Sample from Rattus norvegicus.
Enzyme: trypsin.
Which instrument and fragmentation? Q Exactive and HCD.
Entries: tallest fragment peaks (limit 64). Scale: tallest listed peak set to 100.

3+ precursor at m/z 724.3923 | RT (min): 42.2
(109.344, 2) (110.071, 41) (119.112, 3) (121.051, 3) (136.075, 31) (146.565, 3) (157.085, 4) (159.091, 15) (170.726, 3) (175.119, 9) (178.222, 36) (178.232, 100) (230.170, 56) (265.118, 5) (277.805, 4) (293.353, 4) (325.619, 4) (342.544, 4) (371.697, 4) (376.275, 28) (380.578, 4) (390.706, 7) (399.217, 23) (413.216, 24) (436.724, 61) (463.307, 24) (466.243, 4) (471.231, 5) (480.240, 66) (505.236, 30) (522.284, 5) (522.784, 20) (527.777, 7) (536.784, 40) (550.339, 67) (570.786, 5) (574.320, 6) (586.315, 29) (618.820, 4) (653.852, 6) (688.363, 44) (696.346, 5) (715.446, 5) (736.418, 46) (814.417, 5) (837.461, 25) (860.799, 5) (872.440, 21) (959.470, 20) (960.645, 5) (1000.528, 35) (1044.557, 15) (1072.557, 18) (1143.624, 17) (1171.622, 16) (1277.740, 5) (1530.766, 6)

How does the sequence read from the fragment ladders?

Neutral mass 2170.155 Da (precursor m/z 724.3923, 3+).

Beginning at water plus a proton (19.018), read the y ions from the C-terminus:
y1 376.275: +357.257 = K(+229.16)
y2 463.307: +87.032 = S
y3 550.339: +87.032 = S
y4 736.418: +186.079 = W
y5 837.461: +101.043 = T
y6 1000.528: +163.067 = Y
Gap from the last y ion to MH+: 1170.63 = residues left unassigned

In the b series, reading runs from the N-terminus and begins at a proton (1.007):
b ion 872.440: +871.433 = residues left unassigned
b ion 959.470: +87.030 = S
b ion 1072.557: +113.087 = L/I
b ion 1171.622: +99.065 = V

So far the sequence reads [871.433]SLVYTWSSK(+229.16), with masses in place of the unread parts. L stands for leucine or isoleucine, which have the same mass.

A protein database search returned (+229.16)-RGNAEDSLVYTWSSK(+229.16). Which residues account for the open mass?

(+229.16)-RGNAED weighs 871.435, for the gap of 871.433.
Calculated mass 2170.142 Da; observed 2170.155 Da.

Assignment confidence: high, 90%
Identified fragments: [(550.339, "y(3)"), (480.240, "b(7)^2"), (436.724, "b(6)^2"), (230.170, "intact tag"), (736.418, "y(4)"), (536.784, "b(8)^2"), (1000.528, "y(6)"), (136.075, "imm. Y"), (586.315, "b(9)^2"), (376.275, "y(1)"), (837.461, "y(5)"), (463.307, "y(2)"), (872.440, "b(6)"), (959.470, "b(7)"), (1072.557, "b(8)"), (1143.624, "a(9)"), (1171.622, "b(9)"), (159.091, "imm. W"), (1044.557, "a(8)"), (527.777, "b(8)-H2O^2"), (471.231, "b(7)-H2O^2"), (265.118, "internal-YT")]